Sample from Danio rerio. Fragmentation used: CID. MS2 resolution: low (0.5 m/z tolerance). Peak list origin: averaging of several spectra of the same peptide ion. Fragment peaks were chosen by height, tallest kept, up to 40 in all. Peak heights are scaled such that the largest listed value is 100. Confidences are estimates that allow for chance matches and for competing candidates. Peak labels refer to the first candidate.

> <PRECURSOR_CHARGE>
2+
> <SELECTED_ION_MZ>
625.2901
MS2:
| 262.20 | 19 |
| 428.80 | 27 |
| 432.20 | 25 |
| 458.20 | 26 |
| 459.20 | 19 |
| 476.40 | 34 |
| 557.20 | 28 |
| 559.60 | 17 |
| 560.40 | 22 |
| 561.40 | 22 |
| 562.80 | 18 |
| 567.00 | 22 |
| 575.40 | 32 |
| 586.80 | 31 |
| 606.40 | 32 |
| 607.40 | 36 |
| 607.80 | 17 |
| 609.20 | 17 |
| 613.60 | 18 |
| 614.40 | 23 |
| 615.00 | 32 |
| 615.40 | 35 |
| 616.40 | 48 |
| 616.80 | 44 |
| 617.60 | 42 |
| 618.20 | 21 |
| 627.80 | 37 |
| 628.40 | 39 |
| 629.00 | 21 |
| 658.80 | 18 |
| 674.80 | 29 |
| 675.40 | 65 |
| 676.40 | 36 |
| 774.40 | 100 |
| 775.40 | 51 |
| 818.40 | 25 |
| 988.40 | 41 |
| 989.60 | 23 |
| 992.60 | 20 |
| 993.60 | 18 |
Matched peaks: y2 = 262.20, y4 = 432.20, y5 = 560.40, y6 = 675.40, y7 = 774.40, y9 = 992.60, y10²⁺ = 561.40, b5 = 476.40, b6 = 575.40, b8 = 818.40, b10 = 988.40, b5-H2O = 458.20, b6-H2O = 557.20, p-H2O²⁺ = 616.40, y6 M+1 = 676.40, y7 M+1 = 775.40, b10 M+1 = 989.60
Peptide call: GAESMVDQAVDK
Conf.: 99%
PTMs: none; Molecular formula: C50H84N14O21S; Monoisotopic mass: 1248.5656 Da